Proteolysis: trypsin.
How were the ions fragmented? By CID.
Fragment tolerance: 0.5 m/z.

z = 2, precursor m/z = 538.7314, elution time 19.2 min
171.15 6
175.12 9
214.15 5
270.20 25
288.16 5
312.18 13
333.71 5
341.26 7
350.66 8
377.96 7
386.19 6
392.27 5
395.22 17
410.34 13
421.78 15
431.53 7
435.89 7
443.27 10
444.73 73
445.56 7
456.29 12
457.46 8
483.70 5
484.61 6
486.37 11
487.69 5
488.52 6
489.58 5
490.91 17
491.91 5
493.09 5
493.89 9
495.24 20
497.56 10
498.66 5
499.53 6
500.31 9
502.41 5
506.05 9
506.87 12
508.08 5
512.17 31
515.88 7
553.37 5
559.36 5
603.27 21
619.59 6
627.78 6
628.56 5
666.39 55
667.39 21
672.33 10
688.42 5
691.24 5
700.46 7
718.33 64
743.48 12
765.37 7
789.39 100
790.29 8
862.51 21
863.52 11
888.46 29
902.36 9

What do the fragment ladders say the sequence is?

From precursor m/z 538.7314 and charge 2+, the neutral mass comes to 1075.448 Da.

Stepping through the y ions from the C-terminus, beginning from water plus a proton (19.018):
y1 175.12: +156.10 = R
y2 312.18: +137.06 = H
y3 443.27: +131.09 = M
y4 603.27: +160.00 = C(+57.02)
y5 718.33: +115.06 = perhaps D
y6 789.39: +71.06 = A
y7 888.46: +99.07 = V
Taking the last y ion from MH+ leaves 188.00 = possibly G + M, or S + T

From a start of one proton (1.007), the b ions read from the N-terminal end:
b ion 288.16: +287.15 = possibly M + R, or T + W
b ion 765.37: +477.21 = a gap that this step does not resolve
b ion 902.36: +136.99 = H
MH+ - H2O - last b ion: 156.08 = R

From these steps alone: [gap 188.00]VA[gap 115.06]C[Carbamidomethyl]MHR.

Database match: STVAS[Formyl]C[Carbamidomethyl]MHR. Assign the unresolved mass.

Gap 188.00 -> ST (188.080)
Gap 115.06 -> S[Formyl] (115.027)
The whole peptide comes to 1075.454 Da, against 1075.448 measured.

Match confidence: 90%
Marked peaks: b2-H2O (171.15), y1 (175.12), b3-H2O (270.20), b3 (288.16), y2 (312.18), b4-H2O (341.26), y6++ (395.22), y3 (443.27), y7++ (444.73), b5-H2O (456.29), y8-H2O++ (486.37), y8++ (495.24), y4 (603.27), y5 (718.33), b7 (765.37), y6 (789.39), y6 iso1 (790.29), y7 (888.46), b8 (902.36)